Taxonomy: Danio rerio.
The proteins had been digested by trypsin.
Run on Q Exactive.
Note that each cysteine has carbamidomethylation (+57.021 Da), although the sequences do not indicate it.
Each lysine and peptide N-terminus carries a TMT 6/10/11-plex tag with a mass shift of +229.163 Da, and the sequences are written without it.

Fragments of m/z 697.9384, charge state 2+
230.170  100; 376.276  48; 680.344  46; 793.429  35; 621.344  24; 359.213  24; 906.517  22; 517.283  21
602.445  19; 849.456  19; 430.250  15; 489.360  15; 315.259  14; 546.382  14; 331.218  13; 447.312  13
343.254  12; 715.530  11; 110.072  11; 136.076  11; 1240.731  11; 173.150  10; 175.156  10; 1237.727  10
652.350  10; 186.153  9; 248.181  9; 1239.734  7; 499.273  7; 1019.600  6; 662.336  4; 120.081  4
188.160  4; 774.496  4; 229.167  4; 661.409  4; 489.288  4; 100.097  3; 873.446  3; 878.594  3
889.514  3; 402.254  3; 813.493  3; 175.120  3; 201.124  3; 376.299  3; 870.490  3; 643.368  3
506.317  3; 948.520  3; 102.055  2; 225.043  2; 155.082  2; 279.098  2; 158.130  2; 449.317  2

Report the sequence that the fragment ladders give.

Taking the precursor at m/z 697.9384 with its charge of 2+, we get a neutral mass of 1393.862 Da.

y series, C-terminal end first, starting from the mass of water plus a proton (19.018):
y1 376.276: +357.258 = K(+229.16)
y2 489.360: +113.084 = L/I
y3 602.445: +113.085 = L/I
y4 715.530: +113.085 = L/I
y5 878.594: +163.064 = Y
The last y ion falls 516.28 short of MH+, which corresponds to tentatively T + W, after taking off the terminal +229.16, order unknown

b ions in order from the N-terminus, measured from a proton (1.007):
b1 359.213: +358.206 = E with the terminal +229.16
b2 430.250: +71.037 = A
b3 517.283: +87.033 = S
b4 680.344: +163.061 = Y
b5 793.429: +113.085 = L/I
b6 906.517: +113.088 = L/I
b7 1019.600: +113.083 = L/I
Delta mass, final b ion to full peptide (MH+ minus water): 357.26 = K(+229.16)

The matched peptide is EASYILIK, calculated mass 1393.859 Da. The ladders do not distinguish L from I.

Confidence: probable
Peak annotations:
230.170  whole tag
376.276  y1
680.344  b4
793.429  b5
359.213  b1
906.517  b6
517.283  b3
602.445  y3
430.250  b2
489.360  y2
331.218  a1
715.530  y4
136.076  immonium Y
652.350  a4
499.273  b3-H2O
1019.600  b7
662.336  b4-H2O
489.288  a3
878.594  y5
402.254  a2
102.055  immonium E